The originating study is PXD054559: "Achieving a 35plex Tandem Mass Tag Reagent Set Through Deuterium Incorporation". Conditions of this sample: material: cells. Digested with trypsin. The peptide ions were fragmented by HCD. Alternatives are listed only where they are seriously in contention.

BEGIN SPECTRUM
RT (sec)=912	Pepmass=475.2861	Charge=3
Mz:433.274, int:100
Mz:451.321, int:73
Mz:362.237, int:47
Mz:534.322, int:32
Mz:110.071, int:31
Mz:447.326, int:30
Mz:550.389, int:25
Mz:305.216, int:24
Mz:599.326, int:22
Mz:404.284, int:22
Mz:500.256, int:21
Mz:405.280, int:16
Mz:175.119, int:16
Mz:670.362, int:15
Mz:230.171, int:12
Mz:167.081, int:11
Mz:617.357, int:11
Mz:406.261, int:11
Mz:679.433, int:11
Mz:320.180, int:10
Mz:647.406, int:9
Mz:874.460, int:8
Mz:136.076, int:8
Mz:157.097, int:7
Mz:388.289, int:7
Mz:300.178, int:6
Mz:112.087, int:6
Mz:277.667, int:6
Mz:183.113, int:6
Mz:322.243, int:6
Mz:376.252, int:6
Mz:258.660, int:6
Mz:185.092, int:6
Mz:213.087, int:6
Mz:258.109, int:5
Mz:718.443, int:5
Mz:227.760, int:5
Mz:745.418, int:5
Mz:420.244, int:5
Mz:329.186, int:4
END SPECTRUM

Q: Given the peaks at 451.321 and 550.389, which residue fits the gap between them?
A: A difference of 99.068 is observed; it matches valine (V), residue mass 99.068.

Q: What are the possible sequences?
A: (+304.21)-QPSQEVK(+304.21) [near certain, 98%]

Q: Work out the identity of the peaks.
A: 305.216 (intact tag) | 405.280 (a_1) | 433.274 (b_1) | 451.321 (y_1) | 550.389 (y_2) | 617.357 (b_3) | 679.433 (y_3) | 745.418 (b_4) | 874.460 (b_5)

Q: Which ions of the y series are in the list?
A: y1, y2 and y3.

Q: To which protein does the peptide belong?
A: Histone acetyltransferase p300 (EP300, Q09472), residues 971 to 977.